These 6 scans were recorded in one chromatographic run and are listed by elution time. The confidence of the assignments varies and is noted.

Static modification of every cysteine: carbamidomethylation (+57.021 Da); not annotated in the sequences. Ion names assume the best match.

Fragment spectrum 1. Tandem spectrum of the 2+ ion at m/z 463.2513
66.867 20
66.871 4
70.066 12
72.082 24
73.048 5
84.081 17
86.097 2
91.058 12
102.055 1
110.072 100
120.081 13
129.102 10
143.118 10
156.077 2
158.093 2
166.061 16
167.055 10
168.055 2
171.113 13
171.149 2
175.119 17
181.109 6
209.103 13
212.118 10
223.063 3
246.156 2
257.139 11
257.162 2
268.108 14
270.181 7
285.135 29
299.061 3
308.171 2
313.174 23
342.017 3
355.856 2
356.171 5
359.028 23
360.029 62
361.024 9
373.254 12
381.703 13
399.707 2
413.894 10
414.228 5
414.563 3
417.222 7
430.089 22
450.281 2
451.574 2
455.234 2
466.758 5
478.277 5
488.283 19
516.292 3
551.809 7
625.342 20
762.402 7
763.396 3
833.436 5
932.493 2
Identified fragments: none made
Candidate: no reliable match
Several fragments fit a peptide of similar m/z: FHAVVAHHDVVR [z=3] - y1 175.12, b2 285.14, b3 356.17, y3 373.25, y4 488.28, b6 625.34, b7 762.40, y7 833.44

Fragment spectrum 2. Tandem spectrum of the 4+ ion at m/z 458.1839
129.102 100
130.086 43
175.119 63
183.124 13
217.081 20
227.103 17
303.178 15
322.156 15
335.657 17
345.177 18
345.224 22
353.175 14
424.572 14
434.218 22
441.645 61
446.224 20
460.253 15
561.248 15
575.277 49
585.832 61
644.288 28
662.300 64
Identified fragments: none made
Candidate: no confident match

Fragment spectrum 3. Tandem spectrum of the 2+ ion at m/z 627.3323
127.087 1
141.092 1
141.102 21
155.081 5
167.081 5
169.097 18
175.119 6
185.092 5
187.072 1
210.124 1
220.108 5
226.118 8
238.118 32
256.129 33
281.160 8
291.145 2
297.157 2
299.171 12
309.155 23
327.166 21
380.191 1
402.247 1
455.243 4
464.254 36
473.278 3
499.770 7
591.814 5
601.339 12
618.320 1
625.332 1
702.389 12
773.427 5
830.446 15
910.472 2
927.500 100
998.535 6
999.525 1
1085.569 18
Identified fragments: none made
Candidate: none found

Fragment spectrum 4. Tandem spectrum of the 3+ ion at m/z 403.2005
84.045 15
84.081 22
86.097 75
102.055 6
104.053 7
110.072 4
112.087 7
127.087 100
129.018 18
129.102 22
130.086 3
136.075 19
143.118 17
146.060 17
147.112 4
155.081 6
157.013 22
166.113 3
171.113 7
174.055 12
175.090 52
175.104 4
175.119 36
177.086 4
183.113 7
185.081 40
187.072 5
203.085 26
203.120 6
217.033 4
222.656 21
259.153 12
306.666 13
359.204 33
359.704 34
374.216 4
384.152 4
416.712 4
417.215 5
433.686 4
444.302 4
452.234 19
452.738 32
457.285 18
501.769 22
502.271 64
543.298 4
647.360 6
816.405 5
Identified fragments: none made
Candidate: no confident match

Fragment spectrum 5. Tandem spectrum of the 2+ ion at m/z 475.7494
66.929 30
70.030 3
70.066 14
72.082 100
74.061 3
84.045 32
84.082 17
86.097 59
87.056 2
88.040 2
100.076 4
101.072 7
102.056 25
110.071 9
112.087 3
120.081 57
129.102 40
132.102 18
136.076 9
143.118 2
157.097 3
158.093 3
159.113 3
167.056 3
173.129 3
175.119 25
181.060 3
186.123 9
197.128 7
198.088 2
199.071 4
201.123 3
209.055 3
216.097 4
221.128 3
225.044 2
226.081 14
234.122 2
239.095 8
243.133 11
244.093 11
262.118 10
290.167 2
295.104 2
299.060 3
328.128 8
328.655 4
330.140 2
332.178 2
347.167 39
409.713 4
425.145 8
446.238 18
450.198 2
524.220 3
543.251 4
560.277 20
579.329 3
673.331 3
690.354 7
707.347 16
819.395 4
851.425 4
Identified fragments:
imm(V) 72.08
imm(L/I) 86.10
a2 129.10
imm(E-H2O) 84.05
imm(E) 102.06
y1 132.10
imm(K-NH3) 84.08
y2-H2O 243.13
imm(Y) 136.08
imm(Q) 101.07
b6 690.35
b7 819.40
y7 851.43
b6-NH3 673.33
b2 157.10
imm(N) 87.06
Candidate: VGKYNQEI
Estimated probability: 0.55
Could also be: none in contention
Apparently also in the isolation window: ENFNVGDR [z=2] - y1 175.12, b2 244.09, y3 347.17, y4 446.24, y5 560.28, y6 707.35

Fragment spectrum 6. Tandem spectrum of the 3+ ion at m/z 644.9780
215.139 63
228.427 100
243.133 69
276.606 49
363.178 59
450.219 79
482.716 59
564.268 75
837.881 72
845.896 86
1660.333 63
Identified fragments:
y15^2+ 845.90
y15^3+ 564.27
b2 243.13
a2 215.14
y8^2+ 482.72
y3 363.18
Candidate: IEGVADIRDESNRDGMR
Estimated probability: 0.60
Could also be: none in contention

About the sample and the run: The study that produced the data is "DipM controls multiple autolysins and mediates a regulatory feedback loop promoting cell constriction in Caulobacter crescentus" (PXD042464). Sample origin: Caulobacter vibrioides. The study maps protein interaction partners of the cell-division regulator DipM and its autolysin targets in Caulobacter crescentus by crosslinking co-immunoprecipitation and mass spectrometry. These runs belong to the SdpA-FLAG bait experiment, in which the FLAG-tagged lytic transglycosylase SdpA is compared with an untagged SdpA control strain. Recorded for this sample: strain: NA1000 derivative; material: cells; extract: anti-FLAG co-immunoprecipitation after formaldehyde crosslinking. Proteins were digested with trypsin. MS2 spectra: HCD, acquired on Q Exactive Plus.